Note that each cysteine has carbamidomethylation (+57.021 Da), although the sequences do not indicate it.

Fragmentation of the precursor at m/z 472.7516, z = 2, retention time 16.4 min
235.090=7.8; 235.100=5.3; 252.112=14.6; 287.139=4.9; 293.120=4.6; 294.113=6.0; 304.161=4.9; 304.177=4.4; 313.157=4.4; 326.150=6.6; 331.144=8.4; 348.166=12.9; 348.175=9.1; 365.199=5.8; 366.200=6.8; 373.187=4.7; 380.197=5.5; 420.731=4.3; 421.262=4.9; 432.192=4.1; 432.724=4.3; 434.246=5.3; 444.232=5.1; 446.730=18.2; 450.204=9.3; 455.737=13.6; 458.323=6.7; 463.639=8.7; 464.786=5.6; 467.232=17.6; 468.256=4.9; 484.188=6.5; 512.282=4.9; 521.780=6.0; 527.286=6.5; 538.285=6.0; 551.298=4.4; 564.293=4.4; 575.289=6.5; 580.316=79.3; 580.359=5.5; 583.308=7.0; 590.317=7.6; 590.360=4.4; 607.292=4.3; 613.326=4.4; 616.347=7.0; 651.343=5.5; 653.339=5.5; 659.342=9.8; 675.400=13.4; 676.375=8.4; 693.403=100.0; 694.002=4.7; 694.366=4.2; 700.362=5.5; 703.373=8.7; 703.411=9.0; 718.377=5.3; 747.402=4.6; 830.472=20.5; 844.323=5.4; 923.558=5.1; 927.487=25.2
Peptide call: NHLLYER [0.98]
Chemical formula: C42H65N13O12 | Calculated mass: 943.4876 Da | Explained intensity: 40% | Bonds covered: 3 of 6 | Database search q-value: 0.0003 | Residues the ladder does not order: N1-H2, Y5-R7
Labelled peaks:
693.403 y5
580.316 y4
467.232 y3
252.112 b2
450.204 y3-NH3
348.175 b3-NH3
676.375 y5-NH3
365.199 b3
287.139 y2-NH3
293.120 internal-YE

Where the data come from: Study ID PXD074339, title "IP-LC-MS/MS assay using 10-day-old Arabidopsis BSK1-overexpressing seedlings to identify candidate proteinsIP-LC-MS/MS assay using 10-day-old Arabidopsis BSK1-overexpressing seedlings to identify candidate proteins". Taxon: Arabidopsis thaliana. The digestion used trypsin. Tandem mass spectra were obtained on timsTOF Pro by means of CID fragmentation.